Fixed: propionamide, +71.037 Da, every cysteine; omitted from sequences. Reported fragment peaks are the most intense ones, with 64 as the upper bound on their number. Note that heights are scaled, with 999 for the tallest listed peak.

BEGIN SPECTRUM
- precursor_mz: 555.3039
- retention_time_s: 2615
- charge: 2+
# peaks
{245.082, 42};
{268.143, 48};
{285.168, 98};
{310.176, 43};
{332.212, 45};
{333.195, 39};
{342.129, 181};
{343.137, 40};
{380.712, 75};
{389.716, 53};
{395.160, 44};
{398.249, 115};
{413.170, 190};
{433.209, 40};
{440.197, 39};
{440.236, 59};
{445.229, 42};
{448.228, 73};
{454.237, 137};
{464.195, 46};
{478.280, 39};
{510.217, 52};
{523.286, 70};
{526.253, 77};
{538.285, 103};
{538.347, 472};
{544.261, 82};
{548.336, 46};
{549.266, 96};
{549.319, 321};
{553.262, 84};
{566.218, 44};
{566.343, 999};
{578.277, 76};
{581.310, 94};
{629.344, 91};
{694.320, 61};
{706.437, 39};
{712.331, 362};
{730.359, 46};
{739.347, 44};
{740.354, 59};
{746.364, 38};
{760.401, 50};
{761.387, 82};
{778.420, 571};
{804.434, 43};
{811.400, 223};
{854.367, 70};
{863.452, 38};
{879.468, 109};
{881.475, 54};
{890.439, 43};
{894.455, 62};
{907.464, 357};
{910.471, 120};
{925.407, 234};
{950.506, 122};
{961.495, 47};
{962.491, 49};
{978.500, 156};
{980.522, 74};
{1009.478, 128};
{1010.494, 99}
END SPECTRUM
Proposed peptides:
- QRLPAPDEAI | 0.99
Mods: none
Elemental formula: C48H80N14O16
Protein match: Glycogen phosphorylase, muscle form (PYGM, P11217)
Measured neutral mass: 1108.593 Da
Order not fixed by the main ion series: Q1-R2, P4-A5, P6-D7
Fragment assignments:
268.14 → b2-NH3
285.17 → b2
342.13 → int(PDE)
380.71 → b7-H2O^2
389.72 → b7^2
398.25 → b3
413.17 → int(APDE)
445.23 → b8-H2O^2
454.24 → b8^2
478.28 → b4-NH3
510.22 → int(PAPDE)
526.25 → y5-H2O
538.35 → a5
544.26 → y5
548.34 → b5-H2O
549.32 → b5-NH3
566.34 → b5
760.40 → b7-H2O
761.39 → b7-NH3
778.42 → b7
879.47 → a8
890.44 → b8-NH3
907.46 → b8
950.51 → a9
978.50 → b9

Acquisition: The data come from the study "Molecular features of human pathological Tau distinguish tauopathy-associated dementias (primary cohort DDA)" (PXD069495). Origin (species): Homo sapiens. Experimental condition: material: cerebral cortex; clinical group: Alzheimer disease; extract: sarkosyl-insoluble fraction. The peptides result from digestion with trypsin. These spectra were measured on timsTOF Pro.